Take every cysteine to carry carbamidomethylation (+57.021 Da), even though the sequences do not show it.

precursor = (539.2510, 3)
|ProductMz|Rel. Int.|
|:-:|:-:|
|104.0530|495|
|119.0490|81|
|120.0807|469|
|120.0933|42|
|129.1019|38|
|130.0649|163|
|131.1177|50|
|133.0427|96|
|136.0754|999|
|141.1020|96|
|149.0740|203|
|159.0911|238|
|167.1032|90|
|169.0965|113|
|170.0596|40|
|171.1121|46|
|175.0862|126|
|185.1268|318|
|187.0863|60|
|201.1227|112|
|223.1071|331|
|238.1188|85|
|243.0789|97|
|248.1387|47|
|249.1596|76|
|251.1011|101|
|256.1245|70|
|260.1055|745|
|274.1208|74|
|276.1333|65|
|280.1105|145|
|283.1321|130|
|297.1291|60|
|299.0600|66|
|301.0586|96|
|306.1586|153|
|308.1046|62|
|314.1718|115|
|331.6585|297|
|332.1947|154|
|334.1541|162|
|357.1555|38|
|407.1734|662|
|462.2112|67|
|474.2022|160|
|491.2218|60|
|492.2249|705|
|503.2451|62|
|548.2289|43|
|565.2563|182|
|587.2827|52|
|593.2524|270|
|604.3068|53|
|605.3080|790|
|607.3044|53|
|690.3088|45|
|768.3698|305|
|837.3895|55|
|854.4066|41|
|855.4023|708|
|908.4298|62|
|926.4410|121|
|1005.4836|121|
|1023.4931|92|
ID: MQFWPASYLCFR[Label:13C(6)15N(4)] - near certain, 99%
PTMs: a heavy SILAC label on R12; Theoretical neutral mass: 1614.7351 Da; Share of listed intensity explained: 78%; Cleavages seen: 10 of 11; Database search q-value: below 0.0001; Observed mass: 1614.731 Da; Order not fixed by the main ion series: M1-Q2
Marked peaks: 185.1268 (y1+) | 332.1947 (y2+) | 492.2249 (y3+) | 605.3080 (y4+) | 768.3698 (y5+) | 855.4023 (y6+) | 926.4410 (y7+) | 1023.4931 (y8+) | 260.1055 (b2+) | 407.1734 (b3+) | 593.2524 (b4+) | 690.3088 (b5+) | 837.3895 (y6-H2O+) | 908.4298 (y7-H2O+) | 1005.4836 (y8-H2O+) | 503.2451 (y8-H2O++) | 243.0789 (b2-NH3+) | 565.2563 (a4+) | 141.1020 (PA-CO internal) | 169.0965 (PA internal) | 223.1071 (SY-CO internal) | 248.1387 (QF-CO internal) | 251.1011 (SY internal) | 274.1208 (LC internal) | 276.1333 (QF internal) | 280.1105 (CF-CO internal) | 306.1586 (FW-CO internal) | 308.1046 (CF internal) | 334.1541 (FW internal) | 462.2112 (QFW internal) | 104.0530 (Imm-M) | 120.0807 (Imm-F) | 133.0427 (Imm-C(cam)) | 136.0754 (Imm-Y) | 159.0911 (Imm-W)

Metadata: The biological material was derived from Homo sapiens. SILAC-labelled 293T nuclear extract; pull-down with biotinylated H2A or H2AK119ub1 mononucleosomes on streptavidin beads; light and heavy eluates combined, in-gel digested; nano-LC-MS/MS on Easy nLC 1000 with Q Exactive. Sample conditions: strain: HEK293T; material: nuclear extract pull-down; extract: mononucleosome pull-down, in-gel digest; bait: H2AK119ub1 mononucleosome and unmodified H2A mononucleosome mixed. Protein digestion was performed with trypsin. Fragmentation was carried out by HCD, with Q Exactive as the instrument.